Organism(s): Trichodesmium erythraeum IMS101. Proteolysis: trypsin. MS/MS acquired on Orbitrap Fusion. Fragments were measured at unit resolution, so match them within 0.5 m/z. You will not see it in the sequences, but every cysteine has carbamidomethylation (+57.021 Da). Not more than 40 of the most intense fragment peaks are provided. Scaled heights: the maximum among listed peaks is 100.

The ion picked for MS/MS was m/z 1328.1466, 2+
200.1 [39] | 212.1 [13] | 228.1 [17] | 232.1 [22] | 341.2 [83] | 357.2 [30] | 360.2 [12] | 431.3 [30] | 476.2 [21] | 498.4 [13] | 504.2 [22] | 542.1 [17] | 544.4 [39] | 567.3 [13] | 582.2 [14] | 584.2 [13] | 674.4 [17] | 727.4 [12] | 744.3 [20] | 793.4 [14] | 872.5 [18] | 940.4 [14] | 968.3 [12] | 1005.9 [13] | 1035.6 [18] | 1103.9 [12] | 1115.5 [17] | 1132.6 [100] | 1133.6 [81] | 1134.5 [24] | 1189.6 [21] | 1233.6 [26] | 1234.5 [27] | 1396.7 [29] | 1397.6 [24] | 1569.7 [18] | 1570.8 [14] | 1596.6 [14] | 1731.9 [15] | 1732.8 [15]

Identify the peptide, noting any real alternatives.
NILENPGWYTAYTPYQAEIAQGR, very strong

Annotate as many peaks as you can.
232.1 y2; 360.2 y3; 431.3 y4; 544.4 y5; 744.3 y7; 872.5 y8; 1035.6 y9; 1132.6 y10; 1233.6 y11; 1396.7 y12; 1731.9 y15; 228.1 b2; 341.2 b3; 584.2 b5; 727.4 y7-NH3; 1115.5 y10-NH3; 567.3 b5-NH3; 200.1 a2; 1133.6 y10 M+1; 1397.6 y12 M+1; 1732.8 y15 M+1

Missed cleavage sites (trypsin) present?
There are none.